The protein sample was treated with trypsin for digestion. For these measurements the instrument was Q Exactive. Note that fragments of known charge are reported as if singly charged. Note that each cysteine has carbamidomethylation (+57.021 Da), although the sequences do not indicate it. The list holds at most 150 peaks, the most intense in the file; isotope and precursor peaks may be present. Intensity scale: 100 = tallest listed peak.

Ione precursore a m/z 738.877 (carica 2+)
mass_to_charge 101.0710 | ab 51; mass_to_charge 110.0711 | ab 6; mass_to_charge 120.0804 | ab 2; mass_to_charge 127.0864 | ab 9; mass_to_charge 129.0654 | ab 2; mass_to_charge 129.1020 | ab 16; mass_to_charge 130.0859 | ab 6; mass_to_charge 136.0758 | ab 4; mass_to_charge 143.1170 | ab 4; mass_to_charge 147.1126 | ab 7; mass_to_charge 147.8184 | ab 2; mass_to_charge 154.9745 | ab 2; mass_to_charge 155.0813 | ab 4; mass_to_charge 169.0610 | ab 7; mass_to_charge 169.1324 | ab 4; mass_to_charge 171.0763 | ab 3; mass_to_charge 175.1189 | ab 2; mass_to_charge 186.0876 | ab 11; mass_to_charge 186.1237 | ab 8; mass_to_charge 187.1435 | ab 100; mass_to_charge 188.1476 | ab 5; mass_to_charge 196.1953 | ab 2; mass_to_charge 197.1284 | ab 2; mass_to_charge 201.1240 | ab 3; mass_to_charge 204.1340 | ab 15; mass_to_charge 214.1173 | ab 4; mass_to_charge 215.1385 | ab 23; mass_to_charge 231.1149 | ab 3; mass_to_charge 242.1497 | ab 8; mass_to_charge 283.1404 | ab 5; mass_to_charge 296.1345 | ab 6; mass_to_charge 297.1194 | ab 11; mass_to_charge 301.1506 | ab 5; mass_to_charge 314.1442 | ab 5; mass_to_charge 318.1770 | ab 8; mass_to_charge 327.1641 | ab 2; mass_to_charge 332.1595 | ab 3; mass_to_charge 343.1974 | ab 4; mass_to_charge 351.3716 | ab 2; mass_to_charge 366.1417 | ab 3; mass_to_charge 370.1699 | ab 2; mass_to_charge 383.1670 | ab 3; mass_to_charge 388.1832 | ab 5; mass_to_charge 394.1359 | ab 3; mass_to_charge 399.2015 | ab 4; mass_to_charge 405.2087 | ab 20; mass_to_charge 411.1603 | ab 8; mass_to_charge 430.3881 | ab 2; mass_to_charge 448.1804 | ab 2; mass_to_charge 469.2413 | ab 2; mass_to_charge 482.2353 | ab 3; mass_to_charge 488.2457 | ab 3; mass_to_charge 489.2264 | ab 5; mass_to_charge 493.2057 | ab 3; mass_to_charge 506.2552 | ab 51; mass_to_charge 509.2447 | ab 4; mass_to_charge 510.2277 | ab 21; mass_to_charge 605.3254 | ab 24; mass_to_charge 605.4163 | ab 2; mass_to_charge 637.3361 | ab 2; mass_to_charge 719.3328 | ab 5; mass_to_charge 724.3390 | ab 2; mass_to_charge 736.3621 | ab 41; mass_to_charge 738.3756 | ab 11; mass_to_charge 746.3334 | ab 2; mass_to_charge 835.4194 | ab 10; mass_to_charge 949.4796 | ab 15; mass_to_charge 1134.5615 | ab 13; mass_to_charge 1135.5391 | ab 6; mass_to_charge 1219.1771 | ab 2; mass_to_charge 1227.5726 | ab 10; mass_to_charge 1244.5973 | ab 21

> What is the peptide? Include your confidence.
1. TLQGQNVMVTSNGK (firm)

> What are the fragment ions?
101.0710 is Q immonium | 129.1020 is y1-H2O | 130.0859 is y1-NH3 | 147.1126 is y1 | 186.0876 is internal-QG | 186.1237 is y2-H2O | 187.1435 is a2 | 188.1476 is a2 M+1 | 197.1284 is b2-H2O | 201.1240 is internal-VT | 204.1340 is y2 | 214.1173 is internal-NV | 215.1385 is b2 | 231.1149 is internal-VM | 242.1497 is internal-LQ | 301.1506 is y3-NH3 | 314.1442 is internal-QGQ | 318.1770 is y3 | 343.1974 is b3 | 388.1832 is y4-NH3 | 399.2015 is internal-GQNV | 405.2087 is y4 | 488.2457 is y5-H2O | 489.2264 is y5-NH3 | 506.2552 is y5 | 605.3254 is y6 | 719.3328 is y7-NH3 | 736.3621 is y7 | 949.4796 is y9 | 1134.5615 is y11 | 1244.5973 is y12-H2O

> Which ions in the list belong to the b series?
b2 and b3.

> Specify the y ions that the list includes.
y1, y2, y3, y4, y5, y6, y7, y9 and y11.

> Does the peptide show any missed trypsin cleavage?
No missed sites.